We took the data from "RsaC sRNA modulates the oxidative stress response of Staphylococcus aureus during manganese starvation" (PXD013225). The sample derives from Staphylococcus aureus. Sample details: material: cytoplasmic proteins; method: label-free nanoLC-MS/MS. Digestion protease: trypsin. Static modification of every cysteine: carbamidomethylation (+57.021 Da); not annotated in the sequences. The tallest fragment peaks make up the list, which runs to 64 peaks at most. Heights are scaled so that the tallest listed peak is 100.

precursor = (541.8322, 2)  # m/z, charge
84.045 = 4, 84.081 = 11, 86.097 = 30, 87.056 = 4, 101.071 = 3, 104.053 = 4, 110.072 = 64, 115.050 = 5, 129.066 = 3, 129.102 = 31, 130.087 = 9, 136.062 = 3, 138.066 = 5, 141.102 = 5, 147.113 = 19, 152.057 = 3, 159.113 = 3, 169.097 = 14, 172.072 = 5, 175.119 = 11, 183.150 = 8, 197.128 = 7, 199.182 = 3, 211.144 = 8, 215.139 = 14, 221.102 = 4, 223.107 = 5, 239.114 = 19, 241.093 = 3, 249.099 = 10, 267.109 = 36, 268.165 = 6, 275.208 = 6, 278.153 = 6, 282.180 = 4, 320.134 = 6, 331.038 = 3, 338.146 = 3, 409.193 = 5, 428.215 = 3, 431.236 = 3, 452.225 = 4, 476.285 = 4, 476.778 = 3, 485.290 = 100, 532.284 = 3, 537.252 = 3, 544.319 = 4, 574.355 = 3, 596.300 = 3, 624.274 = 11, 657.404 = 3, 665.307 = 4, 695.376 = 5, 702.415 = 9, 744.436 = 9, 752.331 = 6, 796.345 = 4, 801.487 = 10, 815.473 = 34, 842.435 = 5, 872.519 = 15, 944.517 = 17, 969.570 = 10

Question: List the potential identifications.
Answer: IPAVQEAVKK
Estimated probability: 0.99

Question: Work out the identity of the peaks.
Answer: y9++ 485.290 | y1-H2O 129.102 | L/I immonium 86.097 | y1 147.113 | y8 872.519 | K-NH3 immonium 84.081 | y9 969.570 | y7 801.487 | y1-NH3 130.087 | y6 702.415 | a2 183.150 | b2 211.144 | y2 275.208 | PAV internal 268.165 | b3 282.180 | y9-H2O++ 476.285 | E-H2O immonium 84.045 | Q immonium 101.071 | PAVQEA internal 596.300 | y9-NH3++ 476.778 | y5 574.355 | AVQE internal 428.215
Probable co-eluting peptide: HEASIIQQR/2 at m/z 541.29, with y1 175.119 | b2 267.109 | b3 338.146 | y3 431.236 | y4 544.319 | y5 657.404 | y6 744.436 | y7 815.473 | y8 944.517